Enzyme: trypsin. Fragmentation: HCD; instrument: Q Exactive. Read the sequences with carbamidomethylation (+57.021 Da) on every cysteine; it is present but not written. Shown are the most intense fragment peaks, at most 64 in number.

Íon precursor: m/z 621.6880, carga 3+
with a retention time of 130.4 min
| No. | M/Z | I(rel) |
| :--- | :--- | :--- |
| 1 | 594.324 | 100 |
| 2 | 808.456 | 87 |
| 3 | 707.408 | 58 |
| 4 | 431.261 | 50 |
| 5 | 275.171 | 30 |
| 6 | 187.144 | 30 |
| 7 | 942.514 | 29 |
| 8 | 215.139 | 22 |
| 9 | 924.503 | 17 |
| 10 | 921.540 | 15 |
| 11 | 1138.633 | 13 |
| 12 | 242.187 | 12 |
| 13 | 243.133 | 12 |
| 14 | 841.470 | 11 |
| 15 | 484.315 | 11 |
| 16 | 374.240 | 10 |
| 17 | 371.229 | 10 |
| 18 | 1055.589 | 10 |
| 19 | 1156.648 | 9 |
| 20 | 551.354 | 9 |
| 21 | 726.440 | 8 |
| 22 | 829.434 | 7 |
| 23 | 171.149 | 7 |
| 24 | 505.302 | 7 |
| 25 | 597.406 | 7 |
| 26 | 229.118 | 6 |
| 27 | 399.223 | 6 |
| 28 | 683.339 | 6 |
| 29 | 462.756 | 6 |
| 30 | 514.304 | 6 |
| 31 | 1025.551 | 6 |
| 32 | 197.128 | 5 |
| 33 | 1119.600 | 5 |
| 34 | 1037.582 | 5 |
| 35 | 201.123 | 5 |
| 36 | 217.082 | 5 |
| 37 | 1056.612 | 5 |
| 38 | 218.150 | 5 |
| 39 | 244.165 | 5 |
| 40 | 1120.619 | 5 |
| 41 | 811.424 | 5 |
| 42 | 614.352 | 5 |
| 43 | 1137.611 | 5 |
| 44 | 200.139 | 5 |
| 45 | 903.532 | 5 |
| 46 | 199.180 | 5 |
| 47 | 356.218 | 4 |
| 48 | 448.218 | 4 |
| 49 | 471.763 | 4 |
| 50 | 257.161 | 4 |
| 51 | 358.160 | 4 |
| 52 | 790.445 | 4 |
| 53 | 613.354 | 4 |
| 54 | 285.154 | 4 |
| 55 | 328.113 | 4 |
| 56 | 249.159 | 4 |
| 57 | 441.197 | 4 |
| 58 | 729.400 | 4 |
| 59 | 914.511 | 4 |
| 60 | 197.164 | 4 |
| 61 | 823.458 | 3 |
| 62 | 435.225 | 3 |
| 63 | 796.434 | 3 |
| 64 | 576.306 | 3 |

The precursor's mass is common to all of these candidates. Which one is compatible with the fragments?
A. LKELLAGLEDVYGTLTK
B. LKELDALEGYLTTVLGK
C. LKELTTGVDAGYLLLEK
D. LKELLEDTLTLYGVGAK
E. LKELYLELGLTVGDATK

Which one? D, LKELLEDTLTLYGVGAK. Compare the matched b and y ions: 6 for A, 4 for B, 5 for C, 19 for D and 5 for E.

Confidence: almost certain
Labelled peaks: 187.144 internal-TL-CO | 197.128 internal-TL-H2O | 200.139 y2-H2O | 201.123 y2-NH3 | 215.139 internal-TL | 217.082 internal-DT | 218.150 y2 | 242.187 b2 | 243.133 internal-EL | 257.161 y3-H2O | 275.171 y3 | 285.154 internal-GVGA | 356.218 internal-ELL | 358.160 internal-LED | 371.229 b3 | 374.240 y4 | 431.261 y5 | 435.225 internal-TLYG | 462.756 b8-H2O^2 | 471.763 b8^2 | 484.315 b4 | 594.324 y6 | 707.408 y7 | 726.440 b6 | 790.445 y8-H2O | 808.456 y8 | 823.458 b15^2 | 841.470 b7 | 903.532 y9-H2O | 921.540 y9 | 924.503 b8-H2O | 942.514 b8 | 1037.582 b9-H2O | 1055.589 b9 | 1119.600 y11-H2O | 1137.611 y11 | 1138.633 b10-H2O | 1156.648 b10